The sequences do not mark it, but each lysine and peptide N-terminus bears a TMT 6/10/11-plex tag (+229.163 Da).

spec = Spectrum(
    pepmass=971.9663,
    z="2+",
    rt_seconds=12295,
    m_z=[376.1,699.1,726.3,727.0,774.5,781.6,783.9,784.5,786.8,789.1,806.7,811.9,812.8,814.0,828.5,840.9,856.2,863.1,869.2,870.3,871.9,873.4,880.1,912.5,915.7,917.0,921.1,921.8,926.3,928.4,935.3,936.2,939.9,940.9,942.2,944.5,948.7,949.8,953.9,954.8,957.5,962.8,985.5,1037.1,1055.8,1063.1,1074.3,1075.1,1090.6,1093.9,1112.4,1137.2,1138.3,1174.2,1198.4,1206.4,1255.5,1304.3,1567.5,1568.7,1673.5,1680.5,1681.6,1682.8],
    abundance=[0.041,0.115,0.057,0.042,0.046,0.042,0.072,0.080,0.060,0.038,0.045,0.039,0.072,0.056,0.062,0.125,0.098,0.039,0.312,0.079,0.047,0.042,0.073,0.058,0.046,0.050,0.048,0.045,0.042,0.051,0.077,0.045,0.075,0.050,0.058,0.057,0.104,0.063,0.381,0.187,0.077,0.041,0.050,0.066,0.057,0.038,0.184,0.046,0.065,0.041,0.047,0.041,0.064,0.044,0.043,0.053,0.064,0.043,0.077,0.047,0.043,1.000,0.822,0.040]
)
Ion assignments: 376.1 y3; 869.2 b5; 870.3 b5 iso1; 962.8 p-H2O^2; 1074.3 y10; 1075.1 y10 iso1; 1567.5 b12; 1568.7 b12 iso1; 1680.5 b13; 1681.6 b13 iso1
Best match: TLYDFPGNDAEDLPF (very low)
Observed mass: 1941.918 Da

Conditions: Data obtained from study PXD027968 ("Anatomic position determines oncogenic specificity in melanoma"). The biological source of the sample is Homo sapiens. The sample: strain: WM3918; material: melanoma cells; genotype: CRKL overexpression; extract: anti-V5 immunoprecipitation; multiplexed groups: V5-tagged CRKL bait (6 replicates) and untagged CRKL control (5 replicates). Digestion of the proteins employed trypsin. Tandem mass spectra were obtained on Orbitrap Fusion Lumos by means of CID fragmentation. Expect fragment mass errors of up to 0.5 m/z.